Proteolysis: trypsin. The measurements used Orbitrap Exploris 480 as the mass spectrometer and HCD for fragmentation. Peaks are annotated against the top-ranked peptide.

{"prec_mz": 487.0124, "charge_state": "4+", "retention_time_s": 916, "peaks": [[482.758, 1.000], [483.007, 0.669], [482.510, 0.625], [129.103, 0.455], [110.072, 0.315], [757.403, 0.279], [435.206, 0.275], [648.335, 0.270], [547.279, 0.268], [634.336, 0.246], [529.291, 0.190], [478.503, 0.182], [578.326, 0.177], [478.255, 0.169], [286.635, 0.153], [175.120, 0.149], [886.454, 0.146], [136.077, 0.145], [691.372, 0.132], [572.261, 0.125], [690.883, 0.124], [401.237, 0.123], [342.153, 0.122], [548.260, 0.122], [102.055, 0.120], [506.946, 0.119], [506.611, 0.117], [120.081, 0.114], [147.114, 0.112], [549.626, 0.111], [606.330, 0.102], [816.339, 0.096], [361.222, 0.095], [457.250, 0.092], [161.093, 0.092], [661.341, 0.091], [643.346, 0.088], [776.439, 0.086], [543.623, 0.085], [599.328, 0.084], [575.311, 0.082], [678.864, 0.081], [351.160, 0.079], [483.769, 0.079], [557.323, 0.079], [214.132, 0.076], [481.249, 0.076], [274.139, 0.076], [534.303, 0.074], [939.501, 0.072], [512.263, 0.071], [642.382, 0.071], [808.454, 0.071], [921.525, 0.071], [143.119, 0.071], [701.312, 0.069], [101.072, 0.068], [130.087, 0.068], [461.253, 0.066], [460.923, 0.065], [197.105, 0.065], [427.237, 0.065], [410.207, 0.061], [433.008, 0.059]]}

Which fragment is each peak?
y1	175.120
y3	361.222
y5	547.279
y6	648.335
y7	776.439
y8	939.501
y9^2	534.303
y11^2	634.336
y12^2	690.883
y12^3	460.923
y13^3	506.611
y14^3	549.626
y16^3	606.330
y8-18^2	461.253
b4-18	410.207
b5-17	548.260
b5-18^2	274.139
b6-17	661.341
b12-17^2	691.372
a1	101.072
parent-18^4	482.510
parent-17^4	482.758
imm(E)	102.055
imm(H)	110.072
imm(Y)	136.077
parent-17^4+i	483.007
y13^3+i	506.946

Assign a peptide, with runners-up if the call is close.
{"QGLEHLAEKYKTGESVR": 0.99}
Looks chimeric with: GRPFALDEHMER (3+, m/z 486.57): b2 214.132, y3 435.206, b5 529.291, y4 572.261, y5 701.312, b7 757.403, y6 816.339, b8 886.454